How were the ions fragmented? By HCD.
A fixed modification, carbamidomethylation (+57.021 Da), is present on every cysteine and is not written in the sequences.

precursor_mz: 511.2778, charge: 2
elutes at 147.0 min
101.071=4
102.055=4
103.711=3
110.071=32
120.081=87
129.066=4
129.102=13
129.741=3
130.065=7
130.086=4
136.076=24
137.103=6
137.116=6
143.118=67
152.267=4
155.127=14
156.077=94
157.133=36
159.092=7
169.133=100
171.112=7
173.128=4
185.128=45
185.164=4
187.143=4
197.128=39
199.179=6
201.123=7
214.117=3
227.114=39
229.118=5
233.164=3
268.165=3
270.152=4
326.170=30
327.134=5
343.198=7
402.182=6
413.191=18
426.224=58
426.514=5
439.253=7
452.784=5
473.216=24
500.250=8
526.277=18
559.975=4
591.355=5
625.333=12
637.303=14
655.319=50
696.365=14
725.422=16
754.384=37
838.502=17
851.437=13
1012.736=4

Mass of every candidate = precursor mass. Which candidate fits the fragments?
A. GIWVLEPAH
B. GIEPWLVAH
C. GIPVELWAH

Candidate C, GIPVELWAH. The counts of b and y ions that match are 5 for A, 6 for B and 10 for C.

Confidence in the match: 99%
Labelled peaks:
  102.055 imm. E
  110.071 imm. H
  143.118 a2
  156.077 y1
  159.092 imm. W
  169.133 int. PV-28
  171.112 b2
  197.128 int. PV
  201.123 int. VE-28
  227.114 y2
  229.118 int. VE
  268.165 b3
  326.170 int. PVE
  413.191 y3
  426.224 y7^2+
  439.253 int. IPVE
  500.250 int. ELWA
  526.277 y4
  591.355 b6-18
  625.333 int. PVELW
  637.303 y5-18
  655.319 y5
  754.384 y6
  851.437 y7